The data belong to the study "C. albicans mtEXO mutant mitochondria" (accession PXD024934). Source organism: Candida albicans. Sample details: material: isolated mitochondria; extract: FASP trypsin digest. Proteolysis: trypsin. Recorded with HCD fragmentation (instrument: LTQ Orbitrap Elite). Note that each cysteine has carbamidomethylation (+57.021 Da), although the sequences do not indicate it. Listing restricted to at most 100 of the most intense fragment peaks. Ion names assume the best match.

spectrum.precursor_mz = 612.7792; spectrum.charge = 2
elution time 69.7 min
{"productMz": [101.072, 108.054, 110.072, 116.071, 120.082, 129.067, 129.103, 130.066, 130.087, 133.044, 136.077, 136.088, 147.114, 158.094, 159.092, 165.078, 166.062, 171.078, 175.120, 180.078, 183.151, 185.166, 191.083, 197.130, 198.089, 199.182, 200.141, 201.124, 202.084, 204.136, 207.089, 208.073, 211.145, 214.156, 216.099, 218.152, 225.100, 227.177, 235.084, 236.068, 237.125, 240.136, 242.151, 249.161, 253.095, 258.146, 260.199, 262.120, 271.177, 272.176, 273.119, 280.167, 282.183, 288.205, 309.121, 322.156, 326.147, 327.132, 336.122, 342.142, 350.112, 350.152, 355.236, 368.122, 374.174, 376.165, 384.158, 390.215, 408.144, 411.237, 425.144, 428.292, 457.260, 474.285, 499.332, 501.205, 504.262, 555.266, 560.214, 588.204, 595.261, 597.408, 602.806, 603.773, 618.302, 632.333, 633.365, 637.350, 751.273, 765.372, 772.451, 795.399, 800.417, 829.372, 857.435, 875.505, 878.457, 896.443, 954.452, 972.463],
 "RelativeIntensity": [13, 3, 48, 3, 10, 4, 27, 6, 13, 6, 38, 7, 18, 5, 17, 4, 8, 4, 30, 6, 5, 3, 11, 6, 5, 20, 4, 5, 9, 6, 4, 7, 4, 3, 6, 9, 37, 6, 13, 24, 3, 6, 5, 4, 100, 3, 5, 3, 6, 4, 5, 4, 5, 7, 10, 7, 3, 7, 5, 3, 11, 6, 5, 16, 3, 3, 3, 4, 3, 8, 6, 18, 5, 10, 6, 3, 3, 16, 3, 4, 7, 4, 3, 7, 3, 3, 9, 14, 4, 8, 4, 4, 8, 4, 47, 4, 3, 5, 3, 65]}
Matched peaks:
  110.072 imm H
  136.077 imm Y
  158.094 y_1-NH3
  159.092 imm W
  175.120 y_1
  225.100 a_2
  235.084 b_2-H2O
  253.095 b_2
  271.177 y_2-NH3
  288.205 y_2
  322.156 internal YW-CO
  336.122 internal DGY
  350.112 b_3-H2O
  350.152 internal YW
  368.122 b_3
  384.158 internal GYY
  425.144 b_4
  457.260 y_3-NH3
  474.285 y_3
  555.266 y_8++
  560.214 a_5
  588.204 b_5
  603.773 precursor-H2O++
  637.350 y_4
  751.273 b_6
  800.417 y_5
  857.435 y_6
  954.452 y_7-H2O
  972.463 y_7
Rank 1: DHDGYYWIR (0.99)
Mods: none
Molecular formula: C57H73N15O16
Precursor error: +6.4 ppm
Intensity explained: 54%
Cleavages seen: 8 of 8
Protein: Acetyl-coenzyme A synthetase 2 (ACS2, Q8NJN3)
Residues: 522-530
Species: Candida albicans
Measured neutral mass: 1223.544 Da